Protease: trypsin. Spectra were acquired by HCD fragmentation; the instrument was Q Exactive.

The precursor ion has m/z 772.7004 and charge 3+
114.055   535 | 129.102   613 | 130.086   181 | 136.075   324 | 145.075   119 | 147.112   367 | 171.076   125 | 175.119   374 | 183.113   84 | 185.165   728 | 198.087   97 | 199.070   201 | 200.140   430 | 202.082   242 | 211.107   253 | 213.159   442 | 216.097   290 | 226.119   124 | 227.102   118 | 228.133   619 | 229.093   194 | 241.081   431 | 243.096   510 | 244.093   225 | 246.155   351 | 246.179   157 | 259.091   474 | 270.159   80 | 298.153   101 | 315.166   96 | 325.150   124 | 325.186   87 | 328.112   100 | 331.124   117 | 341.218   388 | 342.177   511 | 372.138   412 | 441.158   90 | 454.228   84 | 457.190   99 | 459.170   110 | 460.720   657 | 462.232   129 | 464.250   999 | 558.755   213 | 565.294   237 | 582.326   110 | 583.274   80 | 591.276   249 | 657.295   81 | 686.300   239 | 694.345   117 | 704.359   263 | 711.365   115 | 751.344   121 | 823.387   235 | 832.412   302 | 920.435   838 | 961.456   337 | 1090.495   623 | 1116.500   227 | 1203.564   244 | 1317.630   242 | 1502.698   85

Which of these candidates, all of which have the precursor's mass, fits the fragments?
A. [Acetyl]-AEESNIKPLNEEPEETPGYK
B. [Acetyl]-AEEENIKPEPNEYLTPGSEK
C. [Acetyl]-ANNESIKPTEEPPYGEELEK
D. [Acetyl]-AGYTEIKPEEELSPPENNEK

A = [Acetyl]-AEESNIKPLNEEPEETPGYK. Compare the matched b and y ions: 13 for A, 4 for B, 4 for C and 3 for D.

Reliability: 99%
Ions assigned: y1 (147.112) | y4 (464.250) | y5 (565.294) | y6 (694.345) | y7 (823.387) | y8 (920.435) | y8^2+ (460.720) | y13 (1502.698) | b1 (114.055) | b2 (243.096) | b3 (372.138) | b4 (459.170) | b6 (686.300) | y1-H2O (129.102) | y1-NH3 (130.086) | b4-H2O (441.158) | internal-SNI (315.166) | internal-PLN (325.186) | internal-ESN (331.124) | internal-PLNE (454.228) | internal-PEET (457.190) | internal-PLNEE (583.274) | imm Y (136.075)